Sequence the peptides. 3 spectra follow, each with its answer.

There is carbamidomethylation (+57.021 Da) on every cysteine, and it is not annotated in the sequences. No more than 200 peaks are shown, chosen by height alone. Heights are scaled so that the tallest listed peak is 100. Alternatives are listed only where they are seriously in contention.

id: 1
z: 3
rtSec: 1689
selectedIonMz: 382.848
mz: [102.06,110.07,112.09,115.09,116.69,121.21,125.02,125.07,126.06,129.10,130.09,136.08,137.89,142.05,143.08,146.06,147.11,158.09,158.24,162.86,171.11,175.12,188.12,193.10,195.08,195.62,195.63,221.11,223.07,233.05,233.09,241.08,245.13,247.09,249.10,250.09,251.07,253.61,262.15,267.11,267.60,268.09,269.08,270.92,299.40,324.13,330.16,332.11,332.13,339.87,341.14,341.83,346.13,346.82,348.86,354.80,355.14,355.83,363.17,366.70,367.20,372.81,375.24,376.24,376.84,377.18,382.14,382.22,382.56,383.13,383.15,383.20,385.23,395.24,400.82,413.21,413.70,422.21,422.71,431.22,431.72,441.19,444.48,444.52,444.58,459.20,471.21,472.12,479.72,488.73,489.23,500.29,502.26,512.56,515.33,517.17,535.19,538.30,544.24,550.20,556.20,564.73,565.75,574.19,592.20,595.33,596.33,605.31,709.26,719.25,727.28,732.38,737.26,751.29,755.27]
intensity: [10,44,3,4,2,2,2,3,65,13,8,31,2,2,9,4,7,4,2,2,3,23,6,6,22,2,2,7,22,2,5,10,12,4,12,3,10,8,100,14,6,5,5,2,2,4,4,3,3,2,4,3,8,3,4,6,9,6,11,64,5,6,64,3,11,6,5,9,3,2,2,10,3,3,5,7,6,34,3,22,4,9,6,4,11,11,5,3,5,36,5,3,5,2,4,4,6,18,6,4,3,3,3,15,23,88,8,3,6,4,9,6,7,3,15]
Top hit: (ac)-QDEHGYISR (prob. 99%)
Source protein: Heat shock protein beta-1 (HSPB1, P04792)
Fragment matches:
ion	m/z
E immonium	102.06
H immonium	110.07
R-NH3 immonium	112.09
Y immonium	136.08
a1	143.08
y1-NH3	158.09
y1	175.12
y3²⁺	188.12
y2-NH3	245.13
internal EH-H2O	249.10
y2	262.15
internal EH	267.11
b4-H2O²⁺	267.60
b2-H2O	268.09
b2-NH3	269.08
internal EHG	324.13
y6²⁺	366.70
y6²⁺ isotope	367.20
y3	375.24
y3 isotope	376.24
precursor-H2O³⁺	376.84
precursor-H2O³⁺ isotope	377.18
internal DEH	382.14
y7-H2O²⁺	422.21
y7-H2O²⁺ isotope	422.71
y7²⁺	431.22
y7²⁺ isotope	431.72
y8-H2O²⁺	479.72
y8²⁺	488.73
y8²⁺ isotope	489.23
y4	538.30
b5-NH3	592.20
y5	595.33
y5 isotope	596.33
y6	732.38
b6-NH3	755.27

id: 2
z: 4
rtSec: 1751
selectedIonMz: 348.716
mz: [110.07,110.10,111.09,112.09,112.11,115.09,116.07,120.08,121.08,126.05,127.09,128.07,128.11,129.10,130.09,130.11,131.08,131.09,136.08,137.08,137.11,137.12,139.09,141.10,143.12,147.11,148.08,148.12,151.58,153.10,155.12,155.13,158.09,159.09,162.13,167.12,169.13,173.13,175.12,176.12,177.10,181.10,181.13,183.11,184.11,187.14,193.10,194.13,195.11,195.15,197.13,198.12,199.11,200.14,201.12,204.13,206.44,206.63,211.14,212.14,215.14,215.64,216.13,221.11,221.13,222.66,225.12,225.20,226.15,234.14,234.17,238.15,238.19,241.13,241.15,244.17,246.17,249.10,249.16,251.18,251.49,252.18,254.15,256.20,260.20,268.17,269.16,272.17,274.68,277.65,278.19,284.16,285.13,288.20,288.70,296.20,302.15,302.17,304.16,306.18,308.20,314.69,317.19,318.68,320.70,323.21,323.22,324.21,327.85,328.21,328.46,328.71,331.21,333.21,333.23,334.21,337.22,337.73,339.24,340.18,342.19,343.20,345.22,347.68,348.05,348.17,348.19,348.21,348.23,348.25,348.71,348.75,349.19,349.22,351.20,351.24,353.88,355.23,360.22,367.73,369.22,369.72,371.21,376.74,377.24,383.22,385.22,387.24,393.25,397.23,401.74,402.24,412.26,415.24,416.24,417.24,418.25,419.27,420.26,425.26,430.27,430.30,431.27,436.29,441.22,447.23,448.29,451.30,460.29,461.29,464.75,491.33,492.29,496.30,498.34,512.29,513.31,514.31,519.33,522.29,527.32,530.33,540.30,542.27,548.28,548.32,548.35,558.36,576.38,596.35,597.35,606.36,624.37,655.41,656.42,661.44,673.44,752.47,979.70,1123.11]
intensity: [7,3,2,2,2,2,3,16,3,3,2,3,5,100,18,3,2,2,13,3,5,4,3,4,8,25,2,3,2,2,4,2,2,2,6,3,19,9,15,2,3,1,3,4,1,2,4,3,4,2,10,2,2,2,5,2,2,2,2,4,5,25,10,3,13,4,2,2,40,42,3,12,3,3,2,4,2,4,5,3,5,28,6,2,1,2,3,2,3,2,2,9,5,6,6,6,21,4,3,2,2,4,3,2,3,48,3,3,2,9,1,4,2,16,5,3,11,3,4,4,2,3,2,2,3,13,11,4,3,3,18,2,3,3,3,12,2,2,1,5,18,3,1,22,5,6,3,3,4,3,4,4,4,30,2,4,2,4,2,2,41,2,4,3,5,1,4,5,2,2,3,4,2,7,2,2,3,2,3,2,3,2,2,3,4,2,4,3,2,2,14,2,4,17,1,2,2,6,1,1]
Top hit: (ac)-MKLPKPPKPVSK (prob. 99%)
Source protein: HLA class II histocompatibility antigen gamma chain (CD74, P04233)
Fragment matches:
ion	m/z
y1-H2O	129.10
y1-NH3	130.09
y1-H2O isotope	130.11
y1-NH3 isotope	131.09
y1	147.11
y1 isotope	148.12
b2²⁺	151.58
y4-H2O²⁺	206.63
y4²⁺	215.64
y2-H2O	216.13
y2	234.14
y7³⁺	251.49
internal PVS	284.16
b2-NH3	285.13
b2	302.15
b5²⁺	320.70
internal PKP	323.21
internal PKP isotope	324.21
y6²⁺	328.21
y6²⁺ isotope	328.71
y3	333.21
internal KLP	339.24
b9³⁺	353.88
b6-H2O²⁺	360.22
y7-H2O²⁺	367.73
b6²⁺	369.22
b6²⁺ isotope	369.72
y7²⁺	376.74
y7²⁺ isotope	377.24
a3	387.24
b3-H2O	397.23
y4-H2O	412.26
b3	415.24
b3 isotope	416.24
internal PKPP	420.26
y4	430.27
y4 isotope	431.27
internal LPKP	436.29
internal KPPK	451.30
b4	512.29
internal PPKPV	519.33
internal PKPPK	548.35
y5	558.36
internal PPKPVS	606.36
y6	655.41
y6 isotope	656.42
y7	752.47

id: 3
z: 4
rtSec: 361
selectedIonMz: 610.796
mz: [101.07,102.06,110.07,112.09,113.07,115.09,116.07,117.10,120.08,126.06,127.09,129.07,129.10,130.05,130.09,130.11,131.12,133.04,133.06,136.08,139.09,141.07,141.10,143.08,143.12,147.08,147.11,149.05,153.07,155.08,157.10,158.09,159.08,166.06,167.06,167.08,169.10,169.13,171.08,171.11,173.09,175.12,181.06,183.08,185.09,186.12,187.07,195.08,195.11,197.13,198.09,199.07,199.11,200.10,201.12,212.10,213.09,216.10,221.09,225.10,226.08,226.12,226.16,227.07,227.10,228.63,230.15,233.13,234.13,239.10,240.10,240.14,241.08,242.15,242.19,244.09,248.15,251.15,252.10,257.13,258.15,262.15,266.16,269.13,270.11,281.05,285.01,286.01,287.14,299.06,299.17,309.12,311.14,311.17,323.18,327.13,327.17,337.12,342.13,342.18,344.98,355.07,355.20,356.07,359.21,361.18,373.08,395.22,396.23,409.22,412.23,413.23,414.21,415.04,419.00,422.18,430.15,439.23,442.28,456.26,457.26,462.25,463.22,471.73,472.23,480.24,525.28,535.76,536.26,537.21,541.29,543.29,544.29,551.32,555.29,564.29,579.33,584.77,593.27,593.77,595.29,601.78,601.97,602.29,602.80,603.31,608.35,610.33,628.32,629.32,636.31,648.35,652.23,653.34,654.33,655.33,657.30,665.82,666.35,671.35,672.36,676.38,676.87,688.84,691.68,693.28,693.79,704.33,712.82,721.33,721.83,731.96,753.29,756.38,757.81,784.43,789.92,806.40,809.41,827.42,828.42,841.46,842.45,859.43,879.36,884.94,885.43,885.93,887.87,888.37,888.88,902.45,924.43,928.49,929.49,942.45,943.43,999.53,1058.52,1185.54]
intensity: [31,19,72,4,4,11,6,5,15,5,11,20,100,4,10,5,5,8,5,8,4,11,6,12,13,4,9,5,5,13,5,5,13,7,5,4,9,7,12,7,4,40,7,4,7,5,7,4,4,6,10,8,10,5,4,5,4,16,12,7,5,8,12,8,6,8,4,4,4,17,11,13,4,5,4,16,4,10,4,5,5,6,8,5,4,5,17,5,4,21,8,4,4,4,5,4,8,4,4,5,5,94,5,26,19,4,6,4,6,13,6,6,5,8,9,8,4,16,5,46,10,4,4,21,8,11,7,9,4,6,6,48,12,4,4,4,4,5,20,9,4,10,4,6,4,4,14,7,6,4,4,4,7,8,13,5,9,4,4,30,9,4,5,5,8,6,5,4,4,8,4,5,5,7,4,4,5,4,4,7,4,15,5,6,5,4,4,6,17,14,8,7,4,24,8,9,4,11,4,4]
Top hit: HKFQSQADQDQQASGLQSPPSR (prob. 99%)
Source protein: CTTNBP2 N-terminal-like protein (CTTNBP2NL, Q9P2B4)
Fragment matches:
ion	m/z
Q immonium	101.07
H immonium	110.07
R-NH3 immonium	112.09
F immonium	120.08
y1-NH3	158.09
y1	175.12
internal ASG-H2O	198.09
internal ASG	216.10
y4²⁺	228.63
internal SGL-H2O	240.14
b2-H2O	248.15
internal SGL	258.15
y2	262.15
b2	266.16
internal SQA-H2O	269.13
internal SQA	287.14
internal GLQ	299.17
y6-H2O²⁺	327.17
y3-NH3	342.18
y3	359.21
b3-H2O	395.22
y8-H2O²⁺	412.23
b7²⁺	414.21
y4-NH3	439.23
y4	456.26
y4 isotope	457.26
b8-NH3²⁺	463.22
b8²⁺	471.73
b8²⁺ isotope	472.23
y5-H2O	525.28
b9²⁺	535.76
b9²⁺ isotope	536.26
b4	541.29
y5	543.29
y5 isotope	544.29
y11-H2O²⁺	555.29
b10²⁺	593.27
y6-H2O	653.34
y6-NH3	654.33
y6-NH3 isotope	655.33
b11²⁺	657.30
y6	671.35
y6 isotope	672.36
b12-NH3²⁺	712.82
b12²⁺	721.33
b12²⁺ isotope	721.83
b6	756.38
y7	784.43
b7-H2O	809.41
b7	827.42
b7 isotope	828.42
y8	841.46
b8-H2O	924.43
y9	928.49
y9 isotope	929.49
b8	942.45
y10	999.53
b10	1185.54

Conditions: Source species: Homo sapiens. The peptides come from proteins digested with trypsin. Fragmentation method: HCD.